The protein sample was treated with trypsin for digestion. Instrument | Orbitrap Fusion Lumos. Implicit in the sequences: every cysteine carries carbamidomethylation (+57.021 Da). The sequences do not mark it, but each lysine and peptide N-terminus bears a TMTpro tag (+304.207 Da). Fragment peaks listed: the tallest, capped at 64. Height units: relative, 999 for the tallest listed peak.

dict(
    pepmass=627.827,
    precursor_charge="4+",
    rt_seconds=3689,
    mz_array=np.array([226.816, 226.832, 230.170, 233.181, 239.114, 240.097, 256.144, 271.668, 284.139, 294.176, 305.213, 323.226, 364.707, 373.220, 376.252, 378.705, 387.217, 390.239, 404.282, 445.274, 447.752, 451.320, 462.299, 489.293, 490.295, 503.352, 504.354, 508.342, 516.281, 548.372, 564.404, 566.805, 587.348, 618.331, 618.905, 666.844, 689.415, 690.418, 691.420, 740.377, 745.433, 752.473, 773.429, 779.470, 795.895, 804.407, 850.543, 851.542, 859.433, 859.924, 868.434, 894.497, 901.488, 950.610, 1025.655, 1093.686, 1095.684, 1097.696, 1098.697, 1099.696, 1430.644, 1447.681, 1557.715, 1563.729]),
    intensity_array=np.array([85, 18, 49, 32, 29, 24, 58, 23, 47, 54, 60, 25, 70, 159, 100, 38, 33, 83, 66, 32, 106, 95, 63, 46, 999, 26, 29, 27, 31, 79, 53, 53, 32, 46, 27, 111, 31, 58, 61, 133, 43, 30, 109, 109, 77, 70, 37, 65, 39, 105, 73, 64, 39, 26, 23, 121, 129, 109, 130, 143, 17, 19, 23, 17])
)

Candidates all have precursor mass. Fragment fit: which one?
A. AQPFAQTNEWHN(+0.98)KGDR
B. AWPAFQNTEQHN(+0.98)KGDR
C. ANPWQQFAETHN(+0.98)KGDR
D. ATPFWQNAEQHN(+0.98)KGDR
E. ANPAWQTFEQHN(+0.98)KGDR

Answer: C
Number of matched b and y ions: 7 for A, 7 for B, 15 for C, 7 for D and 9 for E.

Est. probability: 99%
Assigned peaks: y(4) = 779.470, y(4)²⁺ = 390.239, y(5) +N(+0.98) = 894.497, y(5)²⁺ = 447.752, y(6)²⁺ +H = 516.281, y(7)²⁺ +T = 566.805, y(9)²⁺ +AE = 666.844, y(10)²⁺ +F = 740.377, y(11)²⁺ +Q = 804.407, y(12)²⁺ +Q = 868.434, b(1) +A = 376.252, b(2) +N = 490.295, b(3) +P = 587.348, b(4) +W = 773.429, b(5) +Q = 901.488, y(11)-NH3²⁺ = 795.895, y(12)-H2O²⁺ = 859.433, y(12)-NH3²⁺ = 859.924, a(2) = 462.299, a(4) = 745.433, int(TH) = 239.114, int(PW-CO) = 256.144, int(PW) = 284.139, tag ion = 305.213